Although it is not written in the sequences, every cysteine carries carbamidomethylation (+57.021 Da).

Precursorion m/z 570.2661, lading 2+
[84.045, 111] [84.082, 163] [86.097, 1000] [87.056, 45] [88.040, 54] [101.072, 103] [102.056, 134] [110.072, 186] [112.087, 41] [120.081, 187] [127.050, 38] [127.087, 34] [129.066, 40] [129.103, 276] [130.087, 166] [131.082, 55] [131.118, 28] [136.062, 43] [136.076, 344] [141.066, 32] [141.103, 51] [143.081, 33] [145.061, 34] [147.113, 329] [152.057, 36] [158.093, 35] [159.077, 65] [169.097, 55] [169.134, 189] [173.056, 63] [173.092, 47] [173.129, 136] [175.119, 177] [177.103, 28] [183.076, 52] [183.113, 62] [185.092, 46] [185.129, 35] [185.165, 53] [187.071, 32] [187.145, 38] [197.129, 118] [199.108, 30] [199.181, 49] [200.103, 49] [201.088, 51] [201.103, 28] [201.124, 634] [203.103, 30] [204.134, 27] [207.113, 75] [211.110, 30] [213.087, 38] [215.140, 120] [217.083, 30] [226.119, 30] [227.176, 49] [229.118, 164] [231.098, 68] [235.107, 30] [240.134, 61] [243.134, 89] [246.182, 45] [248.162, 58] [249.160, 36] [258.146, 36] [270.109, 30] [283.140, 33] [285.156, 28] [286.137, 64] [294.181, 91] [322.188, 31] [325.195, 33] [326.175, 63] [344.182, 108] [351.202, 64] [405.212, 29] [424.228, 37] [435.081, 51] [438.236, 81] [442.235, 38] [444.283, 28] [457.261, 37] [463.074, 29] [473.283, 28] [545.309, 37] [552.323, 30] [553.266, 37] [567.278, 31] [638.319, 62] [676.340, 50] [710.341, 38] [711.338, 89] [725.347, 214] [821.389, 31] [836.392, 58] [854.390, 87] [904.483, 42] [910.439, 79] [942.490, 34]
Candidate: GDLESAESGFK
Posterior probability: 99%
Close rivals: -
Modified residues: none | Error: +3.0 ppm | Share of listed intensity explained: 38% | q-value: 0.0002 | Protein match: TPR_REGION domain-containing protein (ddl-3, Q9XW00) | Protein's organism: Caenorhabditis elegans | Order not fixed by the main ion series: G1-D2
Fragment assignments: 84.045 immonium E-H2O | 84.082 immonium K-NH3 | 86.097 immonium L/I | 88.040 immonium D | 102.056 immonium E | 120.081 immonium F | 129.103 y1-H2O | 130.087 y1-NH3 | 145.061 a2 | 147.113 y1 | 173.056 b2 | 258.146 a3 | 286.137 b3 | 294.181 y2 | 351.202 y3 | 438.236 y4 | 567.278 y5 | 638.319 y6 | 725.347 y7 | 854.390 y8

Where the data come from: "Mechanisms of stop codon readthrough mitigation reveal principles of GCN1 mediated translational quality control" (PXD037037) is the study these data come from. The study's record names Caenorhabditis elegans and Homo sapiens. The peptides result from digestion with trypsin. Data were collected with HCD fragmentation on Q Exactive HF.